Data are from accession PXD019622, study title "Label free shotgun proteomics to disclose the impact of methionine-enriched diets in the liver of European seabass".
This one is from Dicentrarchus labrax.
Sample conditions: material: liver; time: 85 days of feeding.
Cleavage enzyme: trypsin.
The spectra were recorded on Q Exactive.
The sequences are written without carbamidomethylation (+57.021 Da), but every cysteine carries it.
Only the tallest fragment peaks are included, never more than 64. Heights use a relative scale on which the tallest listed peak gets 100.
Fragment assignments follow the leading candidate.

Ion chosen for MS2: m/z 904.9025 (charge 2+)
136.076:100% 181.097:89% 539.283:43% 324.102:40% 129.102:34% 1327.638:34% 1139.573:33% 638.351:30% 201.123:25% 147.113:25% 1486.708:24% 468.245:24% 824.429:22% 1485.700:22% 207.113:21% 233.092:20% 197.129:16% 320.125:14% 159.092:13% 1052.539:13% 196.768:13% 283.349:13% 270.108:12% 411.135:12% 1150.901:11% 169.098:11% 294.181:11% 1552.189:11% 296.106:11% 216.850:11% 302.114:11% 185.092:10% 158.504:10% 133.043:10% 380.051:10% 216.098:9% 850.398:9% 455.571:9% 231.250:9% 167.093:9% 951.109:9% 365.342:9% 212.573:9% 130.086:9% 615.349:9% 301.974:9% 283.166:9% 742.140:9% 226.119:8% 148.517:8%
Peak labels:
147.113 → y_1
294.181 → y_2
468.245 → y_4
539.283 → y_5
638.351 → y_6
824.429 → y_7
1052.539 → y_9
1139.573 → y_10
1327.638 → y_12
1485.700 → y_14
324.102 → b_2
411.135 → b_3
129.102 → y_1-H2O
130.086 → y_1-NH3
296.106 → a_2
216.098 → internal SAG
133.043 → imm(C(cam))
136.076 → imm(Y)
159.092 → imm(W)
1486.708 → y_14 M+1
Possible peptides:
1) YCSAGMSDLWVASSFK - 99%
Modifications: only the fixed ones
Formula: C80H117N19O25S2
Cleavages seen: 11 of 15
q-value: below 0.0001
Neutral mass: 1807.790 Da